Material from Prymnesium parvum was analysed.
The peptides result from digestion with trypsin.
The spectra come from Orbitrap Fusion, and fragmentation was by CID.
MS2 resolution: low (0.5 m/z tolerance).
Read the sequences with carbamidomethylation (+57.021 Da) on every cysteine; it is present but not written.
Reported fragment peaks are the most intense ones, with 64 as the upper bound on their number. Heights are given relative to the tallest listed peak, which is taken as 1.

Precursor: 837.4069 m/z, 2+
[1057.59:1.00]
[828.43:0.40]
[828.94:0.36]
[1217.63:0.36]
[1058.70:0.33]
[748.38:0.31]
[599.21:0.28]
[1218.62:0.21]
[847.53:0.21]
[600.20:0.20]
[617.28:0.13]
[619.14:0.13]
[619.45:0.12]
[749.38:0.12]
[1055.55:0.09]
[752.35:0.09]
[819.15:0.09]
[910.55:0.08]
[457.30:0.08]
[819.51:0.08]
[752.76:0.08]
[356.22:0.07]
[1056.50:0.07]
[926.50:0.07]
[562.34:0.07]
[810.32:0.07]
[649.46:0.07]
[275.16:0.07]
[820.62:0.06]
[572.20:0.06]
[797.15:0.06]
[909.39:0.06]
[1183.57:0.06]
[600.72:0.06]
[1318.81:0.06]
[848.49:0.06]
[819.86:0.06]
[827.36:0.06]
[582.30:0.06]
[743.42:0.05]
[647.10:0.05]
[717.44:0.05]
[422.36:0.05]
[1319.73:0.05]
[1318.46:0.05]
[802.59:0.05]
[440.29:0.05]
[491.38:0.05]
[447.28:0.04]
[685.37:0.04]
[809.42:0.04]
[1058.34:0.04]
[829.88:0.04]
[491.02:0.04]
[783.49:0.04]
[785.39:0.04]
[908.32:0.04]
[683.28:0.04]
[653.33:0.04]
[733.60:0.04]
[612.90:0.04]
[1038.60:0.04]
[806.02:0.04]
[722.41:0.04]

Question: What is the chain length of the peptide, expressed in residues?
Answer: It contains 17 residues.

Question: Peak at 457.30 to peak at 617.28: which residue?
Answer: The gap equals 159.98 and corresponds to cysteine (C) with carbamidomethylation, which has a residue mass of 160.03.

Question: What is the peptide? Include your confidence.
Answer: GLANTCPIVEGASEGAK
Est. probability: 99%
Also possible: -

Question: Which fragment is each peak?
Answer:
1057.59 → y11
828.43 → precursor-H2O++
1217.63 → y12
748.38 → y8
599.21 → b6-H2O
1218.62 → y12 13C
847.53 → y9
617.28 → b6
619.14 → y7
749.38 → y8 13C
1055.55 → b10
752.35 → y15++
457.30 → b5
356.22 → b4
1056.50 → b10 13C
926.50 → b9
562.34 → y6
810.32 → b8-NH3
275.16 → y3
909.39 → b9-NH3
1183.57 → b12
1318.81 → y13
848.49 → y9 13C
827.36 → b8
1319.73 → y13 13C
440.29 → b5-NH3
491.38 → y5
809.42 → b8-H2O
1038.60 → b10-NH3